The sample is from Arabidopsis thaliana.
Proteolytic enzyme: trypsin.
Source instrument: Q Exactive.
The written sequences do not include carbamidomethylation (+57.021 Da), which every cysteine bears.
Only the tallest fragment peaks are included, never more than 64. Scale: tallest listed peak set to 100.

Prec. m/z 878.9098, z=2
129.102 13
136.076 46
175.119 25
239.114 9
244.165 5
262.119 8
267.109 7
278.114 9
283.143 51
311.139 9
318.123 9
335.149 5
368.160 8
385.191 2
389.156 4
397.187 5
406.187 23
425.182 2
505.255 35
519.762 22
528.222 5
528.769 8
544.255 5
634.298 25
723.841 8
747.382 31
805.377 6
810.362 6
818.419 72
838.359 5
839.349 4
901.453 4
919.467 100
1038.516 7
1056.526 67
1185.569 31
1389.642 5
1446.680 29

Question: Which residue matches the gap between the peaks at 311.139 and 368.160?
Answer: The distance between the peaks is 57.021, which fits the residue mass of glycine (G), 57.021.

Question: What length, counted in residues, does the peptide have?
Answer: Residues: 15.

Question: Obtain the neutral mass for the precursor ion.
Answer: From (m/z − 1.00728) × 2 we get 1755.805 Da.

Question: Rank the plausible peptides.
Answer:
#1 FYGGFEHTALEVACR | 0.99

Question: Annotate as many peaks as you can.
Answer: {"y8": 919.467, "y7": 818.419, "y9": 1056.526, "a2": 283.143, "imm. Y": 136.076, "y4": 505.255, "y6": 747.382, "y10": 1185.569, "y13": 1446.680, "y1": 175.119, "y5": 634.298, "y3": 406.187, "y9-H2O 2+": 519.762, "y2-NH3": 318.123, "internal-HT": 239.114, "internal-YGG": 278.114, "b2": 311.139, "y9 2+": 528.769, "internal-GGF": 262.119, "b3": 368.160, "y13 2+": 723.841, "y9-H2O": 1038.516, "internal-EH": 267.109, "y14 2+": 805.377, "a7": 810.362, "a4": 397.187, "b7": 838.359, "y2": 335.149, "y3-NH3": 389.156, "y8-H2O": 901.453, "b4": 425.182}

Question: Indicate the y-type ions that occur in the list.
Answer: y1, y2, y3, y4, y5, y6, y7, y8, y9, y10, y13 and y14.

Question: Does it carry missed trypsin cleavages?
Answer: It has none.